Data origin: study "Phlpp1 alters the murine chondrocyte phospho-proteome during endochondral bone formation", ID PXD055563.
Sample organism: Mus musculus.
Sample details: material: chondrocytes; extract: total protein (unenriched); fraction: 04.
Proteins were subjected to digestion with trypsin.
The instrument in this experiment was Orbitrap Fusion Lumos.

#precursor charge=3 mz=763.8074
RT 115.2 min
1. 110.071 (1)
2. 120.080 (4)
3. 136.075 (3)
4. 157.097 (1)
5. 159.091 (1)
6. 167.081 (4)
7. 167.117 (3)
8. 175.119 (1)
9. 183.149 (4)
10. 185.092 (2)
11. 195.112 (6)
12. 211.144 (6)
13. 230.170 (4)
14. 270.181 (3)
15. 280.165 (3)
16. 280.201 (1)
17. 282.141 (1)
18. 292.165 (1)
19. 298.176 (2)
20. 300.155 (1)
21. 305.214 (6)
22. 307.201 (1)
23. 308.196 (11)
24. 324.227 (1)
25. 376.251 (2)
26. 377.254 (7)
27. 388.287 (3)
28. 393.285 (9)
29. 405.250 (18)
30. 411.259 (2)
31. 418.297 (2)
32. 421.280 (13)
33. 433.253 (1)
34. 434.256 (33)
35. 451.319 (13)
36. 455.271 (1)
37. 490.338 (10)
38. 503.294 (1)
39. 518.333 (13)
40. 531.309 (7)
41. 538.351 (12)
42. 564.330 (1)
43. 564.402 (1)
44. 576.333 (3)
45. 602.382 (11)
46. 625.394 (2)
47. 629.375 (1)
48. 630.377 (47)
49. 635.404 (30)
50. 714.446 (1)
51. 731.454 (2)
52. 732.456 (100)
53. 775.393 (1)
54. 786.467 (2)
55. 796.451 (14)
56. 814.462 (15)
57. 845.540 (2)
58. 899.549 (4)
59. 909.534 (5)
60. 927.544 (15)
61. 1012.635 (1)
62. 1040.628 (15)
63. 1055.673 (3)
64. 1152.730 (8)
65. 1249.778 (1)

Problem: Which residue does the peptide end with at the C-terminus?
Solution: It is lysine (K).

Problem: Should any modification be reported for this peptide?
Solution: Yes. What should be reported: a TMTpro tag on the N-terminus and a TMTpro tag on K16.

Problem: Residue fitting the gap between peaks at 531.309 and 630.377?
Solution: The observed gap, 99.068, agrees with the residue mass of valine (V), 99.068.

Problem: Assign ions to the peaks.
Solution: y1 = 451.32 | y2 = 538.35 | y3 = 635.40 | y4 = 732.46 | y5 = 845.54 | y7 = 1055.67 | y8 = 1152.73 | y9 = 1249.78 | y9++ = 625.39 | b1 = 434.26 | b2 = 531.31 | b3 = 630.38 | b5 = 814.46 | b6 = 927.54 | b7 = 1040.63 | y4-H2O = 714.45 | b5-H2O = 796.45 | b6-H2O = 909.53 | a3 = 602.38 | a5 = 786.47 | a6 = 899.55 | a7 = 1012.64 | int(PS-CO) = 157.10 | int(PS-H2O) = 167.08 | int(PP-CO) = 167.12 | int(LP-CO) = 183.15 | int(PS) = 185.09 | int(PP) = 195.11 | int(LP) = 211.14 | int(PSI-H2O) = 280.17 | int(PPP) = 292.17 | int(PSI) = 298.18 | int(LPP) = 308.20 | int(ILP) = 324.23 | int(LPPP) = 405.25 | int(PSIL) = 411.26 | int(ILPP) = 421.28 | int(PPPLI) = 518.33 | intact tag = 305.21

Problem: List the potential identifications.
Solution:
#1 [+304.2071]-EPVPSILPPPLIPPSK[+304.2071] | firm, 99%

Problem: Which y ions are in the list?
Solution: y1, y2, y3, y4, y5, y7, y8 and y9.

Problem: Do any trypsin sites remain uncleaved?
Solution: Zero missed sites.